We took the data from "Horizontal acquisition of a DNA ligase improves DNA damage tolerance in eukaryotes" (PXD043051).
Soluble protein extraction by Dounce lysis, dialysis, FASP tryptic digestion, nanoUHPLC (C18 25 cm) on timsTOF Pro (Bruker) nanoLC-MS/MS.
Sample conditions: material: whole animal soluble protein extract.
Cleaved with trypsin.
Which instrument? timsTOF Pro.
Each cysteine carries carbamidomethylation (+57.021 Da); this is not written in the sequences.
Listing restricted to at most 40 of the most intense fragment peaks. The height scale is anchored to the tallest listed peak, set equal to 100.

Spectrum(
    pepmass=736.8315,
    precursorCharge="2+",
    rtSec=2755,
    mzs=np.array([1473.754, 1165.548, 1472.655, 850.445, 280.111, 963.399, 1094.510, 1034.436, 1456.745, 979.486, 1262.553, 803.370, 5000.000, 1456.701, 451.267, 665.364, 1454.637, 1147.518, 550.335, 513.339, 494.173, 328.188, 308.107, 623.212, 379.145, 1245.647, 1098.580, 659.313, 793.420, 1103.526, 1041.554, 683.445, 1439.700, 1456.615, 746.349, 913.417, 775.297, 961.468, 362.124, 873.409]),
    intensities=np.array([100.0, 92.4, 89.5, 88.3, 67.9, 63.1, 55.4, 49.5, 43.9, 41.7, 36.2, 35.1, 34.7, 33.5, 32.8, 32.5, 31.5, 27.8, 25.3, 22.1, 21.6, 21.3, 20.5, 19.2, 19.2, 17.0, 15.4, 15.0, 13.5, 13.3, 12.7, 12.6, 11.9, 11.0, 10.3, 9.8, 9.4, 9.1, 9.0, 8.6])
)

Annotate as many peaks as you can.
y3 +YLR at 451.27, y4 +V at 550.34, y5 +D at 665.36, y6 +Q at 793.42, y7 +G at 850.45, y8 +E at 979.49, y9 +D at 1094.51, y10 +A at 1165.55, b2 +CF at 308.11, b3 +A at 379.15, b4 +D at 494.17, b5 +E at 623.21, y8-H2O at 961.47, a2 at 280.11, prec at 1472.66

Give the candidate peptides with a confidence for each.
CFADEGQDVYLR
How sure: near certain, 99%
Competing matches: nothing close

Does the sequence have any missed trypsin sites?
No missed cleavages.